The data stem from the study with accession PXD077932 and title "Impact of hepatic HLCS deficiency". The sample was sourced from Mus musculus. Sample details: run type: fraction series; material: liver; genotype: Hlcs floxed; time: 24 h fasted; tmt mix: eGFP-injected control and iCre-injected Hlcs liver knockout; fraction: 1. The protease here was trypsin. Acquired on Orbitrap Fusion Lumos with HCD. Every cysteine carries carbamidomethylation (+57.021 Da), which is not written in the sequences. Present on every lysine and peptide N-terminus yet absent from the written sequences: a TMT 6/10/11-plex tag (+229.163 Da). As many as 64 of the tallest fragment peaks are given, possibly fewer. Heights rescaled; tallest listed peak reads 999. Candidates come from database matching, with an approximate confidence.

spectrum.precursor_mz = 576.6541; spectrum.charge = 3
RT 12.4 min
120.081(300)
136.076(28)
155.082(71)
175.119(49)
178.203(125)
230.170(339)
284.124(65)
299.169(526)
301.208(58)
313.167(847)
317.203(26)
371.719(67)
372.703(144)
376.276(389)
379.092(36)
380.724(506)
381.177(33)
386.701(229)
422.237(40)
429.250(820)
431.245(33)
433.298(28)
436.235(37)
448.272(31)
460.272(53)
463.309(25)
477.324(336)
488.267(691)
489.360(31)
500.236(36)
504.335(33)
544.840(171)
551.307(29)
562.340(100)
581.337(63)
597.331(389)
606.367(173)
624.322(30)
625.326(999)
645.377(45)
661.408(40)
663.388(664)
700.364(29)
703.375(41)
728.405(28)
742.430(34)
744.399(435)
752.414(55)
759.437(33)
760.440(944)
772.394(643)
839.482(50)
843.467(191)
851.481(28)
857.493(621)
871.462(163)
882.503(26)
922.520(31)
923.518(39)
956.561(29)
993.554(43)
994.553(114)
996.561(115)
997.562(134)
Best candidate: SGGGHFVPPGETK [near certain]
PTMs: only the fixed ones | Theoretical neutral mass: 1726.9408 Da | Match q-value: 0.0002 | Organism: Mus musculus
Peak identities:
mz,ion
120.08,imm. F
155.08,internal-PG
230.17,tag ion
284.12,internal-PGE
313.17,b5^2+
317.20,b1
371.72,y5-H2O^2+
376.28,y1
380.72,y5^2+
381.18,internal-PPGE
386.70,b6^2+
429.25,y6^2+
431.25,b3
436.24,b7^2+
460.27,a4
477.32,y2
488.27,b4
597.33,a5
606.37,y3
625.33,b5
645.38,y4-H2O
663.39,y4
742.43,y5-H2O
744.40,a6
760.44,y5
772.39,b6
839.48,y6-H2O
843.47,a7
857.49,y6
871.46,b7
956.56,y7